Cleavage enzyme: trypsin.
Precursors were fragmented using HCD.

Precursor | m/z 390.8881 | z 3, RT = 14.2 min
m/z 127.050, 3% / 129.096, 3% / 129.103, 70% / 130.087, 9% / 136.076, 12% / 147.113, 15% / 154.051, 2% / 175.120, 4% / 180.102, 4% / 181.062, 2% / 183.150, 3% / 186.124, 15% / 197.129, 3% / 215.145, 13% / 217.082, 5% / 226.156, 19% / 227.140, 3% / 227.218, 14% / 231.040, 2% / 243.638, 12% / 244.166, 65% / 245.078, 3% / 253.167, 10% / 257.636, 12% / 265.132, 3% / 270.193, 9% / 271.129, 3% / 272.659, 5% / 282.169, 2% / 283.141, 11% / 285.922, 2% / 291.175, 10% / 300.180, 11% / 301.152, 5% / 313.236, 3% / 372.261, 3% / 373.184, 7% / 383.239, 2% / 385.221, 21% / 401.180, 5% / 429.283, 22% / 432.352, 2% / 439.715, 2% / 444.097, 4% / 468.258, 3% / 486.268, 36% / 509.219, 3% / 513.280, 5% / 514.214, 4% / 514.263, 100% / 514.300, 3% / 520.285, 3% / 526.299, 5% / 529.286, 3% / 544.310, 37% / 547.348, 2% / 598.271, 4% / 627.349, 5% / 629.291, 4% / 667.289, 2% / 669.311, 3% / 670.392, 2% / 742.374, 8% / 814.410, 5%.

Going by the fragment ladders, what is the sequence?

A precursor at m/z 390.8881 with charge 3+ means a neutral mass of 1169.642 Da.

y series (read from the C-terminus; start 19.018, water plus a proton):
y1 147.113: +128.095 = K
y2 244.166: +97.053 = P
y3 372.261: +128.095 = K
y4 429.283: +57.022 = G
y5 544.310: +115.027 = D
Difference between MH+ and the last y ion: 626.34 = unidentified residues

Reading the b ions from the N-terminus, with a proton (1.007) as the start:
b2 270.193: +269.186 = a gap that could be L/I + R
b3 385.221: +115.028 = D
b4 514.263: +129.042 = E
b5 627.349: +113.086 = L/I
b6 742.374: +115.025 = D

Combined: [269.186 Da]DELDGKPK. These steps give only the mass of each gap. L stands for leucine or isoleucine, which have the same mass.

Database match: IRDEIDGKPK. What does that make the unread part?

Gap 269.186 -> IR (269.185)
Peptide mass: 1169.640 Da (calculated).

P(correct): 99%
Ion assignments: 129.103 y1-H2O, 130.087 y1-NH3, 147.113 y1, 186.124 internal GK, 215.145 y4^2, 217.082 internal DE-CO, 226.156 y2-H2O, 227.140 y2-NH3, 244.166 y2, 245.078 internal DE, 253.167 b2-NH3, 257.636 b4^2, 270.193 b2, 272.659 y5^2, 301.152 internal DGK, 372.261 y3, 385.221 b3, 401.180 internal RDE, 429.283 y4, 486.268 a4, 514.263 b4, 520.285 y9-H2O^2, 526.299 y5-H2O, 529.286 y9^2, 544.310 y5, 627.349 b5, 742.374 b6